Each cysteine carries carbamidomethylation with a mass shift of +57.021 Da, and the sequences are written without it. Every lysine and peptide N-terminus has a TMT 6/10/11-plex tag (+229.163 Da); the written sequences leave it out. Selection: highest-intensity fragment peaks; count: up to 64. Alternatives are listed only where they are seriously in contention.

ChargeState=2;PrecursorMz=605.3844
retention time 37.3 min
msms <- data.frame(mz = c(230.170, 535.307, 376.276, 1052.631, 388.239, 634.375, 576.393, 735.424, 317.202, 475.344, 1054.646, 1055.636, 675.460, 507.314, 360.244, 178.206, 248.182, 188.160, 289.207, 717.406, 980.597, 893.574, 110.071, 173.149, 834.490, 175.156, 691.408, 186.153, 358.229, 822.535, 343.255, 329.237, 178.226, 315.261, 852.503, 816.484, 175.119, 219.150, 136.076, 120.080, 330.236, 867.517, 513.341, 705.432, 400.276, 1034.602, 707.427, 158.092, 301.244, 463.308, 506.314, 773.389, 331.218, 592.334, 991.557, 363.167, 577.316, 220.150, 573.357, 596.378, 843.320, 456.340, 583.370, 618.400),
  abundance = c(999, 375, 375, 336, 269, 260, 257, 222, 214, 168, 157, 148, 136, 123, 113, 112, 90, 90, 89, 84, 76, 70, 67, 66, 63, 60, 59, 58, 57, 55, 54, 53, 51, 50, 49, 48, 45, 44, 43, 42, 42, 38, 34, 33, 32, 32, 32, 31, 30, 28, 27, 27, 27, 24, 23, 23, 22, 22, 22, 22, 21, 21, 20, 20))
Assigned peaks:
376.276	y1+
475.344	y2+
576.393	y3+
675.460	y4+
822.535	y5+
893.574	y6+
317.202	b1+
388.239	b2+
535.307	b3+
634.375	b4+
735.424	b5+
834.490	b6+
717.406	b5-H2O+
816.484	b6-H2O+
289.207	a1+
360.244	a2+
507.314	a3+
707.427	a5+
596.378	p-H2O++
120.080	F immonium
230.170	intact tag
Peptide call: SAFVTVK
How sure: high, 99%
Could also be: n/a
Mods: only the fixed ones | Elemental formula: C51[13C]8H98N10[15N]2O14 | Monoisotopic mass: 1208.7535 Da | Mass error: +0.7 ppm | Matched intensity: 63% | Bond coverage: 6 of 6 | Source protein: Titin (Ttn, A2ASS6) | Protein positions: 25894-25900 | Measured neutral mass: 1208.754 Da | Order not fixed by the main ion series: none

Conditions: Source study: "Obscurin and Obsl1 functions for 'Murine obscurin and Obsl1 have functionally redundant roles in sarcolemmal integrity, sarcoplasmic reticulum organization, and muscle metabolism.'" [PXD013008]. The sample analysed here came from Mus musculus. Sample conditions: run type: fraction series; material: soleus muscle. Proteolytic enzyme: trypsin. Fragmentation by HCD; spectra measured on LTQ Orbitrap Elite.